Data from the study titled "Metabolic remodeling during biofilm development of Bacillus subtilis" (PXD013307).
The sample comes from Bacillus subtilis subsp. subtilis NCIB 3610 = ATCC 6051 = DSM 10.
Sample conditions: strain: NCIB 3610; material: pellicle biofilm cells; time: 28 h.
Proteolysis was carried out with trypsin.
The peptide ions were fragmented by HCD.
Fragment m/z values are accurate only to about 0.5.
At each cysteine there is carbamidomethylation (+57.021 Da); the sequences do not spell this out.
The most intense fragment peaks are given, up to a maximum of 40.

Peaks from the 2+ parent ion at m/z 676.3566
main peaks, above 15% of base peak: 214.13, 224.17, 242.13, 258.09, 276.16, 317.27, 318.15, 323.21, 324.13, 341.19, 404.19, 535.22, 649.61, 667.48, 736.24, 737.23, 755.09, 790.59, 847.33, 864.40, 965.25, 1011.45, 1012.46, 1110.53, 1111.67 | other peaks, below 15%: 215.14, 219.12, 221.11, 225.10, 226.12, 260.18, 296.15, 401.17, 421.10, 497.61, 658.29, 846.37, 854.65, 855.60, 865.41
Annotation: y2 +LK = 260.18, y3 +G = 317.27, y4 +S = 404.19, y5 +M = 535.22, y7 +SN = 736.24, y8 +Q = 864.40, y9 +F = 1011.45, y10 +V = 1110.53, b2 +QL = 242.13, b3 +V = 341.19, y8-H2O = 846.37, y8-NH3 = 847.33, b2-H2O = 224.17, b3-H2O = 323.21, b3-NH3 = 324.13, a2 = 214.13, precursor-H2O 2+ = 667.48, y7 isotope = 737.23, y8 isotope = 865.41, y9 isotope = 1012.46, y10 isotope = 1111.67
Proposed sequence: QLVFQSNMSGLK [0.99]
Modifications: none; Molecular formula: C59H98N16O18S; Theoretical neutral mass: 1350.6966 Da; Precursor mass error: +1.5 ppm; Explained intensity: 63%; Bonds covered: 8 of 11; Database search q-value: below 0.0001; Source protein: 2-isopropylmalate synthase (leuA, P94565); Location: 500-511; Stretches of unproven order: Q1-L2, S6-N7, L11-K12